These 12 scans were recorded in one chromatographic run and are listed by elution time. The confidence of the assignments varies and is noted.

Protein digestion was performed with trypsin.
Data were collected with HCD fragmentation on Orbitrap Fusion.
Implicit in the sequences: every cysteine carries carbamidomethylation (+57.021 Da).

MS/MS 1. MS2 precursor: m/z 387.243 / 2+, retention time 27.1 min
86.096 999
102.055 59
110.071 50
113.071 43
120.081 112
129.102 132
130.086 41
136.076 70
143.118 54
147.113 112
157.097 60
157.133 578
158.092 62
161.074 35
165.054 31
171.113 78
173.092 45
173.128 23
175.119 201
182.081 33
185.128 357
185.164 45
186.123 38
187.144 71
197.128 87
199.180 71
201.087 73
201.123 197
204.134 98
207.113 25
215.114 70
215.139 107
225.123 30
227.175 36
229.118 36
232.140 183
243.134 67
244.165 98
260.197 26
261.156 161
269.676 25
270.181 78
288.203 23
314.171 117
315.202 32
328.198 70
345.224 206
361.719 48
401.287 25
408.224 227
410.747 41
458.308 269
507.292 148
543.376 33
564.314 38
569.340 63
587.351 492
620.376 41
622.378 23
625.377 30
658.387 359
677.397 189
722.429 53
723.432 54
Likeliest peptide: LAELVAR as its M+2 isotope (confidence 0.50) or IAEIVAR as its M+2 isotope (confidence 0.50)
Labelled peaks (top candidate): 86.096 [imm(L/I)] | 102.055 [imm(E)] | 143.118 [internal VA-CO] | 157.133 [a2] | 158.092 [y1-NH3] | 171.113 [internal VA] | 173.092 [internal AE-CO] | 175.119 [y1] | 185.128 [b2] | 201.087 [internal AE] | 215.139 [internal EL-CO] | 225.123 [internal EL-H2O] | 243.134 [internal EL] | 314.171 [b3] | 328.198 [y3-NH3] | 345.224 [y3] | 458.308 [y4] | 569.340 [y5-H2O] | 587.351 [y5] | 658.387 [y6]

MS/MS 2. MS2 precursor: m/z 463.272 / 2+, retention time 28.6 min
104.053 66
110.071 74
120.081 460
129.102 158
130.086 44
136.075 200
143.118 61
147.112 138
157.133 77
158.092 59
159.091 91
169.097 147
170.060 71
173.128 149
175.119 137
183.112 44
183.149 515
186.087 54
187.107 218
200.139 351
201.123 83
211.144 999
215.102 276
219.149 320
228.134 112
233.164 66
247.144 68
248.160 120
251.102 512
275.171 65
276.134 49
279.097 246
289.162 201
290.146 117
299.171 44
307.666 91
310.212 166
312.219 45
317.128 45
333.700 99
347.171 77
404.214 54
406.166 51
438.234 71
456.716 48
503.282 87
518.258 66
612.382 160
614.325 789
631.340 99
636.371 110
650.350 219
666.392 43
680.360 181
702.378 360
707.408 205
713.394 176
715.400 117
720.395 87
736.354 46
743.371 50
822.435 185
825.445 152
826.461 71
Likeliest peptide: APASPKPAGK as its M+2 isotope (confidence 0.40) or PLVPLDGGR as its M+2 isotope (confidence 0.10)
Labelled peaks (top candidate): 129.102 [y1-H2O] | 130.086 [y1-NH3] | 147.112 [y1] | 169.097 [b2] | 187.107 [y2-NH3] | 275.171 [y3] | 333.700 [y7-H2O^2] | 666.392 [y7-H2O] | 720.395 [b8]

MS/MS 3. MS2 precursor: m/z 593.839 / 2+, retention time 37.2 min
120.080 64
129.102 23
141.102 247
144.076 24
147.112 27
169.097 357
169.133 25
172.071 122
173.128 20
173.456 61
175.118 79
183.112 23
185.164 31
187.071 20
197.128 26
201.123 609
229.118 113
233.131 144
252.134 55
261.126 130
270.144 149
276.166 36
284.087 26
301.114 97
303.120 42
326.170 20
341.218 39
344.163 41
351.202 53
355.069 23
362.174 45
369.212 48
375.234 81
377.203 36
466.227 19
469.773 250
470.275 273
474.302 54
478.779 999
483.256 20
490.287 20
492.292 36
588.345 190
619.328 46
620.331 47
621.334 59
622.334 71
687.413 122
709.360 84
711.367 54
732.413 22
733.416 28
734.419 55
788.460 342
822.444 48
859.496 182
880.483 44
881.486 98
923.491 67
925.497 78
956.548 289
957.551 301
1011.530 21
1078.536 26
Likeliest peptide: DIPATVNVVTR as its M+2 isotope (confidence 0.99)
Backbone bonds with an ion: 9 of 10
Residues whose order the peaks leave open: D1-I2
Labelled peaks: 141.102 [internal PA-CO] | 169.097 [internal PA] | 175.118 [y1] | 201.123 [a2] | 229.118 [b2] | 252.134 [internal PAT-H2O] | 270.144 [internal PAT] | 276.166 [y2] | 326.170 [b3] | 369.212 [internal PATV] | 375.234 [y3] | 469.773 [y9-H2O^2] | 470.275 [y9-H2O^2 iso1] | 474.302 [y4] | 478.779 [y9^2] | 483.256 [internal PATVN] | 588.345 [y5] | 687.413 [y6] | 711.367 [b7] | 788.460 [y7] | 859.496 [y8] | 956.548 [y9] | 957.551 [y9 iso1]

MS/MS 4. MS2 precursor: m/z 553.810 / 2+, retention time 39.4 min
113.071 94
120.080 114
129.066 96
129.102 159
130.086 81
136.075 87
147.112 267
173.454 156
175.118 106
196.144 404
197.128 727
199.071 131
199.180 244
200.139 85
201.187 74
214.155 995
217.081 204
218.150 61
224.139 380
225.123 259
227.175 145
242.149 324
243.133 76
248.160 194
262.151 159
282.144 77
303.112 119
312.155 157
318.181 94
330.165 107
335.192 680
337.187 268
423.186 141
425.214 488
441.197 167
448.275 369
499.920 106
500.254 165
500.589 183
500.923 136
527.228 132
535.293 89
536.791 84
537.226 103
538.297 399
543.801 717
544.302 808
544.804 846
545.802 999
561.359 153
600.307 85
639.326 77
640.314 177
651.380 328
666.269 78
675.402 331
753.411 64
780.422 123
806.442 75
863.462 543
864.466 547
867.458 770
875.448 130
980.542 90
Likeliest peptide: QLGMNIISTK as its M+2 isotope (confidence 0.99)
Backbone bonds with an ion: 8 of 9
Residues whose order the peaks leave open: Q1-L2
Labelled peaks: 129.102 [y1-H2O] | 130.086 [y1-NH3] | 147.112 [y1] | 199.180 [internal II-CO] | 214.155 [a2] | 224.139 [b2-H2O] | 225.123 [b2-NH3] | 227.175 [internal II] | 242.149 [b2] | 248.160 [y2] | 282.144 [b3-NH3] | 303.112 [internal GMN] | 335.192 [y3] | 448.275 [y4] | 527.228 [b5-NH3] | 543.801 [p-H2O^2] | 544.302 [p-H2O^2 iso1] | 544.804 [p-H2O^2 iso2] | 561.359 [y5] | 639.326 [b6-H2O] | 640.314 [b6-NH3] | 675.402 [y6] | 806.442 [y7] | 863.462 [y8] | 864.466 [y8 iso1]

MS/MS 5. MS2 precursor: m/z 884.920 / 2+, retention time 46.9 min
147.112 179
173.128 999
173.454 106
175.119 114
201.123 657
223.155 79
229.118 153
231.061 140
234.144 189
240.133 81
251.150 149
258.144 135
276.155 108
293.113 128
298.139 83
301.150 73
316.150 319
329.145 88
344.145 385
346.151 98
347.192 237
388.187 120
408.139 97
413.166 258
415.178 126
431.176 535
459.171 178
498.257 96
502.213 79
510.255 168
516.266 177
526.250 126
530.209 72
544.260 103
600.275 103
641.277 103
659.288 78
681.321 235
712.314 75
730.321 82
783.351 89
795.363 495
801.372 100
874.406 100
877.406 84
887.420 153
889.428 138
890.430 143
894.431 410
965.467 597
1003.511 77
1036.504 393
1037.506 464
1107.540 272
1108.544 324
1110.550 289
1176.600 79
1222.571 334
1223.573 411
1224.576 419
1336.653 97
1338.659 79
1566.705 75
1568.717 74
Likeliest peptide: SLDDLDAAAVNGNYAEK as its M+3 isotope (confidence 0.99)
Backbone bonds with an ion: 14 of 16
Residues whose order the peaks leave open: S1-L2, G12-N13
Labelled peaks: 147.112 [y1] | 173.128 [a2] | 201.123 [b2] | 229.118 [internal LD] | 231.061 [internal DD] | 258.144 [y2-H2O] | 276.155 [y2] | 298.139 [b3-H2O] | 316.150 [b3] | 329.145 [internal DAAA] | 344.145 [internal LDD] | 347.192 [y3] | 413.166 [b4-H2O] | 431.176 [b4] | 459.171 [internal DDLD] | 510.255 [y4] | 516.266 [a5] | 526.250 [b5-H2O] | 544.260 [b5] | 641.277 [b6-H2O] | 659.288 [b6] | 681.321 [y6] | 712.314 [b7-H2O] | 730.321 [b7] | 783.351 [y15^2] | 795.363 [y7] | 874.406 [p-H2O^2] | 877.406 [y8-NH3] | 894.431 [y8] | 965.467 [y9] | 1036.504 [y10] | 1037.506 [y10 iso1] | 1107.540 [y11] | 1108.544 [y11 iso1] | 1222.571 [y12] | 1223.573 [y12 iso1] | 1224.576 [y12 iso2]

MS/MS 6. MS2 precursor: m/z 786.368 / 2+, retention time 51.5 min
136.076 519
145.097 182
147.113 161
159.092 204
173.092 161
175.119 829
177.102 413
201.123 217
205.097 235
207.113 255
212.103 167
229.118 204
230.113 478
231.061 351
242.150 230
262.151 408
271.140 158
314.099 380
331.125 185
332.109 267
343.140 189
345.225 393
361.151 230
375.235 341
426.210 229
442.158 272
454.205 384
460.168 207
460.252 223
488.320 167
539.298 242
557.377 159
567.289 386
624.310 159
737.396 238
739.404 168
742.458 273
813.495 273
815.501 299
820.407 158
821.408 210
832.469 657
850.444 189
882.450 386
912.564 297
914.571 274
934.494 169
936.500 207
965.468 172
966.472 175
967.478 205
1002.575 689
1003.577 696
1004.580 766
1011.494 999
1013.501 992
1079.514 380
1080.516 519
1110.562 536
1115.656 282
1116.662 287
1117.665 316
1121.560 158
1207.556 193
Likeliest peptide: DDTQVECYALLSR as its M+2 isotope (confidence 0.99)
Backbone bonds with an ion: 9 of 12
Residues whose order the peaks leave open: C7-A9
Labelled peaks: 136.076 [imm(Y)] | 175.119 [y1] | 231.061 [b2] | 262.151 [y2] | 314.099 [b3-H2O] | 332.109 [b3] | 375.235 [y3] | 442.158 [b4-H2O] | 460.168 [b4] | 488.320 [y4] | 882.450 [y7] | 1011.494 [y8] | 1110.562 [y9]

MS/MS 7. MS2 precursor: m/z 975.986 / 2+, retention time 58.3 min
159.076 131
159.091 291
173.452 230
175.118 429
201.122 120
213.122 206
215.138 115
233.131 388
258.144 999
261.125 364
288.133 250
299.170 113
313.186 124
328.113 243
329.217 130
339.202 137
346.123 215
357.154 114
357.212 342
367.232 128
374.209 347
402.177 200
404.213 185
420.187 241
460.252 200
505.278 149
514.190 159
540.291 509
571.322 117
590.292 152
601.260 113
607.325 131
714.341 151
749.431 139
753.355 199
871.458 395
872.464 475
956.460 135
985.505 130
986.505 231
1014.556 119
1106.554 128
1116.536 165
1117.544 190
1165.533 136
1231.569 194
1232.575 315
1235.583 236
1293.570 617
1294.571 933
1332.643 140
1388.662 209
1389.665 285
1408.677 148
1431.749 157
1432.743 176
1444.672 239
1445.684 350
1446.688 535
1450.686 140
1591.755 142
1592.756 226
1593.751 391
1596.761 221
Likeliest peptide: SAVVFGGVDMNPQTEQLR as its M+3 isotope (confidence 0.99)
Backbone bonds with an ion: 9 of 17
Residues whose order the peaks leave open: S1-A2, G6-V8, P12-L17
Labelled peaks: 159.076 [b2] | 175.118 [y1] | 258.144 [b3] | 329.217 [a4] | 339.202 [b4-H2O] | 357.212 [b4] | 871.458 [y7] | 872.464 [y7 iso1] | 985.505 [y8] | 986.505 [y8 iso1] | 1116.536 [y9] | 1117.544 [y9 iso1] | 1231.569 [y10] | 1232.575 [y10 iso1] | 1444.672 [y13] | 1445.684 [y13 iso1] | 1446.688 [y13 iso2] | 1591.755 [y14] | 1592.756 [y14 iso1] | 1593.751 [y14 iso2]

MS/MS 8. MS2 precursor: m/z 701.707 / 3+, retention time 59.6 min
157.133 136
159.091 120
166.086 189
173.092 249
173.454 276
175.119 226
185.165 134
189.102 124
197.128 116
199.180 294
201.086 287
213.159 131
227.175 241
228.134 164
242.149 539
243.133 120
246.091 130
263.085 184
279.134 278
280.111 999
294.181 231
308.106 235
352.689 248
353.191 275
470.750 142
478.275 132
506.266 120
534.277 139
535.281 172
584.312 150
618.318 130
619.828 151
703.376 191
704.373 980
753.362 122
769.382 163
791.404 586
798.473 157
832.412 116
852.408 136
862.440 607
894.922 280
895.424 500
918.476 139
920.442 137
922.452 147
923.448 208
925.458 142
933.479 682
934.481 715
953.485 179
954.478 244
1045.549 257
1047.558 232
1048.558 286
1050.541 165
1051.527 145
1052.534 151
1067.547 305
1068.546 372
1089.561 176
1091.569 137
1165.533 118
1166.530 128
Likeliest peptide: LLQADGQLGTGVSASPEVFGR as its M+1 isotope (confidence 0.85)
Backbone bonds with an ion: 6 of 20
Residues whose order the peaks leave open: Q3-S13, P16-E17, V18-G20
Labelled peaks: 175.119 [y1] | 199.180 [a2] | 227.175 [b2] | 352.689 [y6^2] | 353.191 [y6^2 iso1] | 478.275 [y4] | 704.373 [y6] | 791.404 [y7] | 862.440 [y8]

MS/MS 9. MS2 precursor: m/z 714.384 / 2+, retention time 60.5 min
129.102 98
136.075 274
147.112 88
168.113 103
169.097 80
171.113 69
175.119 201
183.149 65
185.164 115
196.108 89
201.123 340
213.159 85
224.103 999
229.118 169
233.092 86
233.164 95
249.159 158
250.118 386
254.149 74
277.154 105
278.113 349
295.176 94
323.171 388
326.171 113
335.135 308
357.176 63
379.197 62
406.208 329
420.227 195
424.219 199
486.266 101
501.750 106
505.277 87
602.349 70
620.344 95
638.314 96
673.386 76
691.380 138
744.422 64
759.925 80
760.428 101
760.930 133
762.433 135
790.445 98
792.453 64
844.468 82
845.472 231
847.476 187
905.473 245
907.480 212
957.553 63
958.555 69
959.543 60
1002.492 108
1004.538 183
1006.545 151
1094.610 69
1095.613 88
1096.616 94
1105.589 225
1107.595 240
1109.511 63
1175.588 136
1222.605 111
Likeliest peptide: ATFVSSAFKPGAGGK as its M+3 isotope (confidence 0.55) or YLVRLDYSAATR (confidence 0.05)
Labelled peaks (top candidate): 129.102 [y1-H2O] | 147.112 [y1] | 486.266 [y6] | 1006.545 [y11] | 1105.589 [y12]

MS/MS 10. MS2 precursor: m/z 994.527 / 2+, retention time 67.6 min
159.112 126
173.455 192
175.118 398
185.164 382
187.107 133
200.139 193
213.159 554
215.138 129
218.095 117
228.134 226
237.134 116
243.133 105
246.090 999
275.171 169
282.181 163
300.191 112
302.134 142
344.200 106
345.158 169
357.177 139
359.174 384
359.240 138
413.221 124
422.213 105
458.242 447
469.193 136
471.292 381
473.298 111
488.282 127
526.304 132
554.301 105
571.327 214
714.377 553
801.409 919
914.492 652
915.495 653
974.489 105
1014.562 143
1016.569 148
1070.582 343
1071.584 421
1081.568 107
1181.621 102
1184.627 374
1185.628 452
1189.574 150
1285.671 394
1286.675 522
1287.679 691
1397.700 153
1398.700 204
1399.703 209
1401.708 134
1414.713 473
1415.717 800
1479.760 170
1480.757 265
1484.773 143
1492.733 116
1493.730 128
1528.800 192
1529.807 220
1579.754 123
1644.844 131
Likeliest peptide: LVMNIETNGVISPEEAIR as its M+3 isotope (confidence 0.99)
Backbone bonds with an ion: 13 of 17
Residues whose order the peaks leave open: L1-V2, G9-V10, P13-E14, A16-I17
Labelled peaks: 175.118 [y1] | 185.164 [a2] | 213.159 [b2] | 282.181 [internal VIS-H2O] | 300.191 [internal VIS] | 344.200 [b3] | 345.158 [internal VMN] | 357.177 [internal NIE] | 359.174 [internal MNI] | 359.240 [y3] | 458.242 [b4] | 488.282 [y4] | 554.301 [b5-NH3] | 571.327 [b5] | 714.377 [y6] | 801.409 [b7] | 914.492 [y8] | 915.495 [y8 iso1] | 1070.582 [y10] | 1071.584 [y10 iso1] | 1184.627 [b11] | 1185.628 [b11 iso1] | 1285.671 [y12] | 1286.675 [y12 iso1] | 1287.679 [y12 iso2] | 1397.700 [y13-NH3] | 1398.700 [y13-NH3 iso1] | 1399.703 [y13-NH3 iso2] | 1414.713 [y13] | 1415.717 [y13 iso1] | 1479.760 [b14-H2O] | 1480.757 [b14-H2O iso1]

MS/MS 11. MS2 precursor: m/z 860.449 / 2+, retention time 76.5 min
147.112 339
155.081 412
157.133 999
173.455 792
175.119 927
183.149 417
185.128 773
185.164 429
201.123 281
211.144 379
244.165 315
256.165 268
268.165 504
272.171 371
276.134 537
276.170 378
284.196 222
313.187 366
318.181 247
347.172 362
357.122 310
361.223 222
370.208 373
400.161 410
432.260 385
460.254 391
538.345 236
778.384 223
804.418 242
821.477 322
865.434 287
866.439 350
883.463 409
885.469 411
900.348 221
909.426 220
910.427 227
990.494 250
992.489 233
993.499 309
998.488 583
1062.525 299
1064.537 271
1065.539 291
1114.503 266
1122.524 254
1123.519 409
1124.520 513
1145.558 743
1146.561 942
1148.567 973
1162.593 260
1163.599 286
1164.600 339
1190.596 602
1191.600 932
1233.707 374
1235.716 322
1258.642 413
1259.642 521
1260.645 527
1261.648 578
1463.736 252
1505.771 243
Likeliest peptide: ALAGFLFDSEEHLIR as its M+2 isotope (confidence 0.99)
Backbone bonds with an ion: 9 of 14
Residues whose order the peaks leave open: A1-L2, S9-E11, H12-I14
Labelled peaks: 157.133 [a2] | 175.119 [y1] | 185.128 [b2] | 256.165 [b3] | 276.134 [internal AGF] | 313.187 [b4] | 318.181 [internal GFL] | 432.260 [a5] | 460.254 [b5] | 538.345 [y4] | 866.439 [y7-NH3] | 883.463 [y7] | 998.488 [y8] | 1145.558 [y9] | 1146.561 [y9 iso1] | 1258.642 [y10] | 1259.642 [y10 iso1] | 1260.645 [y10 iso2] | 1261.648 [y10 iso3]

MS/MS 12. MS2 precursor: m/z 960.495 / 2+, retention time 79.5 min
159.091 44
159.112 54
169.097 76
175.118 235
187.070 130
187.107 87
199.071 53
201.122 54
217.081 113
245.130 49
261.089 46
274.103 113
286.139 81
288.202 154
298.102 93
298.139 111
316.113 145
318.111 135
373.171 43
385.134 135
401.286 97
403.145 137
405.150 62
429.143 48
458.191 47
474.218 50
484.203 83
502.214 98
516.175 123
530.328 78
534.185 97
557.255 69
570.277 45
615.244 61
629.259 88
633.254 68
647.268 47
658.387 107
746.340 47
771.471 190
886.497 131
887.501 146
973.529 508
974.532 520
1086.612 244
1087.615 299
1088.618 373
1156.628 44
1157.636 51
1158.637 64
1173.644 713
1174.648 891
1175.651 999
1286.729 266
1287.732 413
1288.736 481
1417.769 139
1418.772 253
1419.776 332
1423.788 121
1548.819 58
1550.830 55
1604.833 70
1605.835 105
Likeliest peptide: VSEGEMLSLTDVQEILR as its M+1 isotope (confidence 0.99)
Backbone bonds with an ion: 12 of 16
Residues whose order the peaks leave open: V1-S2, E3-G4, T10-V12
Labelled peaks: 159.112 [a2] | 169.097 [b2-H2O] | 175.118 [y1] | 187.107 [b2] | 274.103 [internal SEG] | 288.202 [y2] | 298.102 [internal EGE-H2O] | 298.139 [b3-H2O] | 316.113 [internal EGE] | 318.111 [internal GEM] | 373.171 [b4] | 401.286 [y3] | 403.145 [internal SEGE] | 474.218 [a5] | 484.203 [b5-H2O] | 502.214 [b5] | 530.328 [y4] | 615.244 [b6-H2O] | 633.254 [b6] | 658.387 [y5] | 746.340 [b7] | 973.529 [y8] | 974.532 [y8 iso1] | 1086.612 [y9] | 1087.615 [y9 iso1] | 1088.618 [y9 iso2] | 1156.628 [y10-NH3] | 1157.636 [y10-NH3 iso1] | 1158.637 [y10-NH3 iso2] | 1173.644 [y10] | 1174.648 [y10 iso1] | 1175.651 [y10 iso2] | 1286.729 [y11] | 1287.732 [y11 iso1] | 1288.736 [y11 iso2] | 1417.769 [y12] | 1418.772 [y12 iso1] | 1419.776 [y12 iso2]